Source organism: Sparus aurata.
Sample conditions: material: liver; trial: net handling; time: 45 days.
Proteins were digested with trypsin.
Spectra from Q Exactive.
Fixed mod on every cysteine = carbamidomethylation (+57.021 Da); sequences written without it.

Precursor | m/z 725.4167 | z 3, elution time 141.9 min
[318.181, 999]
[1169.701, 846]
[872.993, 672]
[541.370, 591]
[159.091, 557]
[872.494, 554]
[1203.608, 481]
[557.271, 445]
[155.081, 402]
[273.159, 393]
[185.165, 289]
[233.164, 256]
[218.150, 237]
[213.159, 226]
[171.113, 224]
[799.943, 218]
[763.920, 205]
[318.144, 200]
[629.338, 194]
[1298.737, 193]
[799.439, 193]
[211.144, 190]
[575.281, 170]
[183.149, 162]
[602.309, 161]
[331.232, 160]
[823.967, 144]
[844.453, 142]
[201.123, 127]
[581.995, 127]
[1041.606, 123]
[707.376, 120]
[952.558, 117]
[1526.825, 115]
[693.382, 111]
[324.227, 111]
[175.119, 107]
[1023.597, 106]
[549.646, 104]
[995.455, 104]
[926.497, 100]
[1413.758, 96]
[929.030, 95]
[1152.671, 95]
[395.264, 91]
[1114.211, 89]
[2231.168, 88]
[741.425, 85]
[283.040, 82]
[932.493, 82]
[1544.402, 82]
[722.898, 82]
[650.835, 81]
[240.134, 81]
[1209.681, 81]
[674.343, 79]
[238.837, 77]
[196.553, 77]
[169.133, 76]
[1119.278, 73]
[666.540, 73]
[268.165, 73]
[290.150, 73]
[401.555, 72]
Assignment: GLFLPGYKEPLFRDPLLAK [99%]
Modified residues: none
Theoretical neutral mass: 2173.2299 Da
Error: -0.8 ppm
Explained intensity: 45%
Cleavages seen: 9 of 18
Source protein: 4-hydroxyphenylpyruvate dioxygenase (hpda, A0A671TRB6)
Residues: 155-173
Observed mass: 2173.228 Da
Order not fixed by the main ion series: G1-L2, G6-K8, P10-D14, P15-L16, A18-K19
Assignments:
318.18,b3
1169.70,y10
872.99,y15²⁺ 13C
541.37,y5
872.49,y15²⁺
218.15,y2
171.11,b2
318.14,internal-PGY
629.34,internal-PLFRD
1298.74,y11
575.28,internal-PGYKE
331.23,y3
823.97,y14²⁺
201.12,y2-NH3
324.23,internal-PLL
929.03,y16²⁺
1152.67,y10-NH3
395.26,internal-PLLA
268.17,internal-LPG